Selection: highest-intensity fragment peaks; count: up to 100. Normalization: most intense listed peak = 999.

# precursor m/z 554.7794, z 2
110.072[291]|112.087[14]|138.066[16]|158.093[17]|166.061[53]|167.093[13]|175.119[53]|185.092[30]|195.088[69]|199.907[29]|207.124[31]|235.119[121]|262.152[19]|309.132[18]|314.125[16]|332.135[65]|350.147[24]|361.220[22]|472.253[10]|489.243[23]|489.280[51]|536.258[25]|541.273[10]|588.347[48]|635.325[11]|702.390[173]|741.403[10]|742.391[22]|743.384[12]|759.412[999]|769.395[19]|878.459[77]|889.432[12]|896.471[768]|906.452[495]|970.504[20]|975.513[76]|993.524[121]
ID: DPHGNVQVSR, very high
Molecular formula: C45H73N17O16 | Mass error: +1.9 ppm | Backbone bonds with an ion: 9 of 9 | Observed mass: 1107.544 Da | Order not fixed by the main ion series: none
Assigned peaks:
y1: 175.12
y2: 262.15
y3: 361.22
y4: 489.28
y5: 588.35
y6: 702.39
y7: 759.41
y8: 896.47
y9: 993.52
b3: 350.15
y1-NH3: 158.09
y4-NH3: 472.25
y7-H2O: 741.40
y7-NH3: 742.39
y8-H2O: 878.46
y9-H2O: 975.51
b3-H2O: 332.14
a2: 185.09
internal-HG-CO: 167.09
internal-HG: 195.09
internal-PH-CO: 207.12
internal-PH: 235.12
internal-HGN: 309.13
Imm-H: 110.07
Imm-R-NH3: 112.09

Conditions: Sample conditions: organism: Treponema phagedenis; material: cell pellet. The enzyme used for digestion was trypsin. The peptides were measured on Q Exactive.